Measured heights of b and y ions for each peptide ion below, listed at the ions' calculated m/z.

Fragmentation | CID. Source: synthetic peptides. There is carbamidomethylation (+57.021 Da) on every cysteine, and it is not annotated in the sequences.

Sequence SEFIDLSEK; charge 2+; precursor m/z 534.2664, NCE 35
217.082 33 b2
276.155 1 y2
296.153 1 y5++
352.695 1 y6++
363.187 7 y3
364.150 17 b3
426.229 12 y7++
476.271 5 y4
477.234 9 b4
490.750 1 y8++
591.298 26 y5
592.261 8 b5
704.383 29 y6
705.345 10 b6
792.377 1 b7
851.451 100 y7
921.420 1 b8
980.494 1 y8

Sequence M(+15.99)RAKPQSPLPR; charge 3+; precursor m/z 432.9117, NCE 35
136.589 1 y2++
152.576 1 b2++
175.119 3 y1
188.094 1 b3++
193.132 1 y3++
241.658 8 y4++
252.142 1 b4++
272.172 9 y2
285.174 3 y5++
300.668 5 b5++
304.144 3 b2
349.203 2 y6++
364.697 3 b6++
375.181 4 b3
385.256 9 y3
397.730 30 y7++
408.213 12 b7++
456.740 1 b8++
461.777 1 y8++
482.309 100 y4
497.296 7 y9++
503.276 20 b4
513.282 15 b9++
561.808 4 b10++
569.341 61 y5
575.346 2 y10++
600.329 1 b5
697.399 6 y6
728.387 1 b6
794.452 4 y7
815.419 1 b7
912.472 1 b8
922.547 1 y8
993.584 1 y9
1025.556 1 b9

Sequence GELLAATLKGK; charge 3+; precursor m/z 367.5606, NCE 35
147.113 1 y1
166.618 1 y3++
187.071 23 b2
204.134 1 y2
223.160 1 y4++
273.684 1 y5++
300.155 8 b3
309.203 2 y6++
332.229 1 y3
344.721 15 y7++
401.263 28 y8++
413.239 2 b4
445.313 3 y4
457.805 100 y9++
477.785 1 b10++
484.277 1 b5
522.327 3 y10++
546.361 1 y5
555.314 1 b6
617.398 1 y6
688.435 1 y7
769.445 1 b8

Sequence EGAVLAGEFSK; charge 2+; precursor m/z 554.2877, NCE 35
187.071 1 b2
234.145 3 y2
258.108 7 b3
284.142 1 y5++
319.661 1 y6++
357.177 10 b4
376.203 1 y7++
381.213 9 y3
425.737 6 y8++
461.256 1 y9++
470.261 13 b5
489.766 1 y10++
510.256 6 y4
541.298 12 b6
567.277 77 y5
598.320 1 b7
638.314 100 y6
727.362 2 b8
751.398 74 y7
850.467 13 y8
874.430 2 b9
921.504 2 y9
961.463 2 b10
978.525 1 y10

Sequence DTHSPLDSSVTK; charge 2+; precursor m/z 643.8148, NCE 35
217.082 1 b2
248.160 5 y2
318.664 2 y6++
326.158 4 b6++
347.229 1 y3
354.141 12 b3
375.206 1 y7++
427.188 1 b8++
434.261 1 y4
441.173 35 b4
467.248 3 y9++
470.704 1 b9++
520.238 2 b10++
521.293 28 y5
535.777 79 y10++
538.226 1 b5
570.762 2 b11++
586.301 60 y11++
636.320 20 y6
651.310 1 b6
749.404 2 y7
766.337 18 b7
846.457 100 y8
853.369 1 b8
933.489 63 y9
940.401 1 b9
1039.469 4 b10
1070.548 2 y10
1140.517 3 b11

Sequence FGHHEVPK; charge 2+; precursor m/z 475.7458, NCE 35
147.113 2 y1
205.097 1 b2
240.111 1 b4++
244.166 42 y2
305.171 2 y5++
342.156 13 b3
343.234 16 y3
354.167 1 b6++
373.701 100 y6++
402.212 23 y7++
402.693 23 b7++
479.215 1 b4
608.258 16 b5
609.336 44 y5
707.326 79 b6
746.394 3 y6
803.416 1 y7
804.379 5 b7

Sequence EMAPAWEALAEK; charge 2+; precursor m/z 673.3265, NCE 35
261.090 3 b2
276.155 2 y2
330.682 1 y6++
332.127 5 b3
347.193 9 y3
423.721 1 y7++
429.180 1 b4
459.240 1 y8++
460.277 5 y4
500.217 1 b5
507.766 100 y9++
531.314 13 y5
543.285 31 y10++
608.805 1 y11++
660.356 36 y6
686.297 1 b6
815.339 1 b7
846.436 24 y7
886.376 1 b8
917.473 5 y8
999.460 2 b9
1014.525 48 y9
1070.498 1 b10
1085.563 10 y10
1199.540 1 b11
1216.603 1 y11

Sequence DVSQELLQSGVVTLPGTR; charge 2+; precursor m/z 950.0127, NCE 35
276.167 1 y2
302.135 1 b3
333.188 1 y3
430.193 100 b4
430.241 100 y4
450.269 2 y9++
543.325 35 y5
559.236 3 b5
614.356 3 y12++
644.373 63 y6
672.320 7 b6
735.420 2 y14++
743.441 43 y7
785.404 16 b7
799.449 9 y15++
842.509 14 y8
892.499 8 y17++
899.531 35 y9
913.463 16 b8
986.563 21 y10
1000.495 18 b9
1057.516 11 b10
1114.621 19 y11
1156.584 18 b11
1227.706 8 y12
1255.653 33 b12
1340.790 8 y13
1356.701 11 b13
1469.785 23 b14
1469.832 23 y14
1566.837 1 b15
1597.891 1 y15
1623.859 1 b16
1684.923 1 y16
1724.906 1 b17

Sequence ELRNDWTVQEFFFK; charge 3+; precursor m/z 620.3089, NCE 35
243.134 1 b2
294.181 7 y2
359.184 1 y5++
399.235 6 b3
407.696 8 b6++
423.213 18 y6++
441.250 15 y3
458.220 14 b7++
472.747 30 y7++
507.754 41 b8++
513.278 1 b4
523.271 14 y8++
571.783 22 b9++
588.318 22 y4
628.305 3 b5
636.304 10 b10++
709.839 7 b11++
717.361 30 y5
783.373 12 b12++
808.896 2 y12++
814.384 13 b6
845.419 100 y6
856.907 19 b13++
865.438 1 y13++
915.432 17 b7
944.488 22 y7
1014.500 9 b8
1045.535 11 y8
1142.559 1 b9

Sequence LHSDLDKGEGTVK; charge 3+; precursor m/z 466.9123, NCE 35
147.113 2 y1
202.629 1 y4++
227.108 1 b4++
246.181 1 y2
251.150 22 b2
267.150 1 y5++
295.661 1 y6++
338.182 2 b3
341.164 1 b6++
347.229 1 y3
359.708 15 y7++
404.250 4 y4
405.211 2 b7++
417.222 3 y8++
433.722 2 b8++
453.209 12 b4
473.764 14 y9++
498.243 2 b9++
531.277 4 y10++
533.293 2 y5
574.793 100 y11++
577.278 3 b11++
590.314 22 y6
626.812 4 b12++
643.323 16 y12++
681.320 10 b6
718.409 3 y7
809.415 1 b7
833.436 1 y8
866.437 1 b8
946.520 1 y9
995.479 1 b9
1052.501 1 b10
1061.547 1 y10

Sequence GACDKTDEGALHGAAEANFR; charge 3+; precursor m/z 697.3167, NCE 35
218.619 1 y3++
254.137 1 y4++
289.096 4 b3
317.137 1 b6++
322.187 3 y2
354.177 2 y6++
374.650 2 b7++
404.123 11 b4
418.206 2 y8++
436.230 13 y3
439.171 1 b8++
467.682 5 b9++
486.736 63 y9++
503.201 9 b10++
507.267 23 y4
532.218 7 b5
543.278 5 y10++
559.743 3 b11++
607.307 29 y12++
628.272 30 b12++
633.266 13 b6
636.310 17 y5
656.783 29 b13++
671.829 24 y13++
692.302 1 b14++
707.347 27 y6
727.820 8 b15++
729.342 10 y14++
748.293 15 b7
778.384 27 y7
779.866 40 y15++
792.341 12 b16++
827.860 3 b17++
835.406 100 y8
843.913 33 y16++
877.336 13 b8
884.881 5 b18++
901.427 27 y17++
934.357 3 b9
958.416 5 b19++
972.465 26 y9
981.442 12 y18++
1005.394 9 b10
1085.549 1 y10
1118.478 37 b11
1156.586 1 y11
1213.607 2 y12
1255.537 1 b12
1312.559 1 b13
1342.650 1 y13
1383.596 1 b14

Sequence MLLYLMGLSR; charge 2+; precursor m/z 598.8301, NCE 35
175.119 2 y1
245.132 35 b2
262.151 18 y2
282.152 1 y5++
358.216 33 b3
375.235 12 y3
420.226 1 y7++
432.257 80 y4
476.768 17 y8++
521.279 30 b4
533.310 6 y9++
563.297 73 y5
634.363 38 b5
676.381 72 y6
765.404 53 b6
822.425 13 b7
839.444 91 y7
935.509 25 b8
952.528 100 y8
1022.541 9 b9
1065.613 6 y9

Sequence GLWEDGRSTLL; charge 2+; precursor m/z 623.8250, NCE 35
245.186 10 y2
346.234 1 y3
357.192 6 b3
381.211 1 y7++
407.696 1 b7++
433.266 4 y4
451.212 1 b8++
486.235 6 b4
501.736 8 b9++
538.772 63 y9++
558.278 100 b10++
589.367 2 y5
595.314 3 y10++
601.262 9 b5
646.388 8 y6
658.283 1 b6
761.415 15 y7
814.384 10 b7
890.458 17 y8
901.416 4 b8
1002.464 23 b9
1076.537 4 y9
1115.548 11 b10

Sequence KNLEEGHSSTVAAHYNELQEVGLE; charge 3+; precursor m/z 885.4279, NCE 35
261.145 1 y2
318.166 3 y3
336.172 1 b6++
356.229 1 b3
417.234 5 y4
448.217 1 b8++
485.272 2 b4
491.733 1 b9++
542.257 2 b10++
546.277 4 y5
591.791 4 b11++
614.314 6 b5
671.336 5 b6
674.336 2 y6
701.336 2 y12++
731.358 8 b14++
736.854 18 y13++
786.389 4 y14++
787.420 10 y7
808.395 5 b7
836.912 65 y15++
869.911 9 b16++
895.427 1 b8
916.462 2 y8
934.432 8 b17++
982.459 6 b9
990.974 24 b18++
992.474 2 y18++
1030.505 3 y9
1055.003 37 b19++
1083.506 2 b10
1085.506 5 y20++
1119.525 59 b20++
1150.027 2 y21++
1169.059 100 b21++
1182.575 4 b11
1193.568 2 y10
1197.570 60 b22++
1206.569 6 y22++
1254.112 20 b23++
1263.591 46 y23++
1324.649 2 b13
1330.627 1 y11
1401.664 1 y12
1461.708 1 b14
1472.702 1 y13
1571.770 1 y14
1738.814 1 b16